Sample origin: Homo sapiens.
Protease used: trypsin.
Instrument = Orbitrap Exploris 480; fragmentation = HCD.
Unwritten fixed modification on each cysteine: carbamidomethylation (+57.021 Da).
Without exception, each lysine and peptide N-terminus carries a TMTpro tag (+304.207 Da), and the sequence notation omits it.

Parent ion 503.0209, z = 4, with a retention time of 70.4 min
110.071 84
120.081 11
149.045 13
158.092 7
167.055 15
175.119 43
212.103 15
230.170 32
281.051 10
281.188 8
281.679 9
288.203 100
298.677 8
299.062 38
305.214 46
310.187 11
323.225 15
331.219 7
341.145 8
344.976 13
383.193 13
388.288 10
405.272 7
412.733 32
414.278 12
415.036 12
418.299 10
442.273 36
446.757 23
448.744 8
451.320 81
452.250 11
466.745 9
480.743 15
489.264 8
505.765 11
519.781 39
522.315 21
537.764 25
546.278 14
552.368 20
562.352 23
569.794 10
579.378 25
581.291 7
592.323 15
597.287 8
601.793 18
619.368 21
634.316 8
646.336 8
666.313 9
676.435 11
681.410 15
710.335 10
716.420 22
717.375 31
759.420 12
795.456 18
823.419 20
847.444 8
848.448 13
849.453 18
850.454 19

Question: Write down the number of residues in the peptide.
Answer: 11 residues.

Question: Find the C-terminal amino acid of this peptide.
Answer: Lysine, written K.

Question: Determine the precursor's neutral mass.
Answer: The neutral mass is 2008.054 Da, from (m/z − 1.00728) × 4.

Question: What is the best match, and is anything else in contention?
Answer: M(+15.99)EELHNQEVQK
Chance of being right: 99%
Other candidates: n/a

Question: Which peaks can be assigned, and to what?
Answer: 451.320 [y_1], 579.378 [y_2], 452.250 [b_1], 581.291 [b_2], 710.335 [b_3], 823.419 [b_4], 480.743 [b_5++], 537.764 [b_6++], 601.793 [b_7++], 666.313 [b_8++], 562.352 [y_2-NH3], 281.679 [y_2-NH3++], 646.336 [b_3-CH4SO], 759.420 [b_4-CH4SO], 110.071 [immonium H], 305.214 [cleaved tag]